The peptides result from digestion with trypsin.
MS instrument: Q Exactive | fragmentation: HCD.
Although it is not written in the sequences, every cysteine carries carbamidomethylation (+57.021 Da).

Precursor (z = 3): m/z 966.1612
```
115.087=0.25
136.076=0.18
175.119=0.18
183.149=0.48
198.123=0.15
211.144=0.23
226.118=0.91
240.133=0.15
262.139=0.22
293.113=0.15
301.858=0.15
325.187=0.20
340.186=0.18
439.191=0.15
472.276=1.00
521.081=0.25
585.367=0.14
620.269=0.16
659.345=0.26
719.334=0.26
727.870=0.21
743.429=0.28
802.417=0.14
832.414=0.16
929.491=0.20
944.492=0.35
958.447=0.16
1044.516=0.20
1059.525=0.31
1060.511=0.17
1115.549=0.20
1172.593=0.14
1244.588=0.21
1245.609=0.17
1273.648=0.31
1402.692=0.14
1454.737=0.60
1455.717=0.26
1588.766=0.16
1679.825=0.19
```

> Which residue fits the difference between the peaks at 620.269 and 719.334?
The match is valine (V): gap 99.065, residue mass 99.068.

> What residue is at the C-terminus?
The residue is lysine (K).

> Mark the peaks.
imm(Y) = 136.076 | internal-PI-28 = 183.149 | internal-QP-28 = 198.123 | internal-PI = 211.144 | internal-QP = 226.118 | y2 = 262.139 | b2 = 293.113 | internal-PIE = 340.186 | y4 = 472.276 | y5 = 585.367 | b7 = 620.269 | b8 = 719.334 | y14^2 = 727.870 | y7 = 743.429 | b9 = 832.414 | y9 = 929.491 | b11-18 = 958.447 | y10 = 1044.516 | y11 = 1115.549 | y12 = 1244.588 | y14 = 1454.737 | y16 = 1679.825

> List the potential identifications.
1. YEAGGAAVLGSIQPQPIEADADGTLPLDK	secure